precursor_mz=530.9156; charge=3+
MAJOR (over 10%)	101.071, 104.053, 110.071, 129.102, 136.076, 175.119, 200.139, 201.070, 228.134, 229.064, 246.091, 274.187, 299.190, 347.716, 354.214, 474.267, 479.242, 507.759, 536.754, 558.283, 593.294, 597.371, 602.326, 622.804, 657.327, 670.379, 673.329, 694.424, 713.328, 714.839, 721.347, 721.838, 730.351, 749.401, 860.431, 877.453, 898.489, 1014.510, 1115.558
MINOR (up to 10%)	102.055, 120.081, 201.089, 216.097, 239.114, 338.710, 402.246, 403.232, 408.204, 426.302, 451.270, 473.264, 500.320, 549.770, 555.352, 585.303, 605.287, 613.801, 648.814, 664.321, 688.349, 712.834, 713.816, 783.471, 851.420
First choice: MNTETHQFQAEVR
Probability: 99%
Modifications: none; Formula: C66H103N21O23S; Calculated mass: 1589.7256 Da; Precursor error: -0.4 ppm; Measured neutral mass: 1589.725 Da
Annotated peaks: 104.053 imm. M, 877.453 y7, 749.401 y6, 730.351 y12²⁺, 673.329 y11²⁺, 721.838 y12-NH3²⁺, 274.187 y2, 507.759 y8²⁺, 474.267 y4, 602.326 y5, 175.119 y1, 558.283 y9²⁺, 110.071 imm. H, 1014.510 y8, 246.091 b2, 721.347 y12-H2O²⁺, 101.071 imm. Q, 1115.558 y9, 860.431 y7-NH3, 229.064 b2-NH3, 622.804 y10²⁺, 403.232 y3, 239.114 TH internal, 613.801 y10-H2O²⁺, 102.055 imm. E, 664.321 y11-H2O²⁺, 120.081 imm. F, 216.097 NT internal, 585.303 y5-NH3, 201.089 AE internal, 549.770 y9-NH3²⁺
Further peaks fit a co-eluting peptide: KVVVEDLDPPAGKPK/3 at m/z 531.31, with 500.320 y5, 555.352 b5, 597.371 y6, 670.379 b6, 694.424 y7, 898.489 b8

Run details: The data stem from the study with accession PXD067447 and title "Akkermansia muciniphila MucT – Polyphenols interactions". The origin of the sample is Akkermansia muciniphila ATCC BAA-835. Proteins were proteolysed with trypsin. Tandem mass spectra were obtained on Orbitrap Exploris 480 by means of HCD fragmentation.